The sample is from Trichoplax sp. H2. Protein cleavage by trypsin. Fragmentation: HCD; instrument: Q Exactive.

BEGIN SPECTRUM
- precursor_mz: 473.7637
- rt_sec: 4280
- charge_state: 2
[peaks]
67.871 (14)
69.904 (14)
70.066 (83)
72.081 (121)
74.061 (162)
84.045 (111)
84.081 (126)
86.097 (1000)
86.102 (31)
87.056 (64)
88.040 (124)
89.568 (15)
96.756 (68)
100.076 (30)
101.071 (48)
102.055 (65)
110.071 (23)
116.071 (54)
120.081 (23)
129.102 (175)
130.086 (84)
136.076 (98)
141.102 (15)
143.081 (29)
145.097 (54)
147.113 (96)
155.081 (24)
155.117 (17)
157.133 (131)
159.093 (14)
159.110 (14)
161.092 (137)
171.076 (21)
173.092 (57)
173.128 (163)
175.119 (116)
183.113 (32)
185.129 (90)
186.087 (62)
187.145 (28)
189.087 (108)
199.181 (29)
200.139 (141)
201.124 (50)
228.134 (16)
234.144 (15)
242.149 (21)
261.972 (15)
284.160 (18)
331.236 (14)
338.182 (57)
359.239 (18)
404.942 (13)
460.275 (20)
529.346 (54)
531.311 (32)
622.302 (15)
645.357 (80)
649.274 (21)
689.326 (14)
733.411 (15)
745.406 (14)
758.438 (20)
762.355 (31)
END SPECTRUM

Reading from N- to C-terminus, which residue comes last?
The residue is lysine (K).

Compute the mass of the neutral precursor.
The calculation (m/z − 1.00728) × 2 returns 945.513 Da.

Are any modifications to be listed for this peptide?
No reportable modification.

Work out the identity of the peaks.
74.061 = a1, 84.045 = imm. E-H2O, 84.081 = imm. K-NH3, 86.097 = imm. L/I, 87.056 = imm. N, 102.055 = imm. E, 129.102 = y1-H2O, 130.086 = y1-NH3, 147.113 = y1, 157.133 = internal-IA-CO, 161.092 = a2, 171.076 = b2-H2O, 185.129 = internal-IA, 186.087 = internal-NA, 189.087 = b2, 200.139 = y2-H2O, 201.124 = y2-NH3, 228.134 = internal-IN, 284.160 = b3-H2O, 331.236 = y3, 460.275 = y4, 531.311 = y5, 645.357 = y6, 758.438 = y7

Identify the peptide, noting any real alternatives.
{"TSINAEIAK": 0.99}

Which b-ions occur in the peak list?
b2.

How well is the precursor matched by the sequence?
The theoretical m/z is 473.7638, which gives an error of -0.3 ppm.

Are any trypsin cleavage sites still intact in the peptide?
There are none.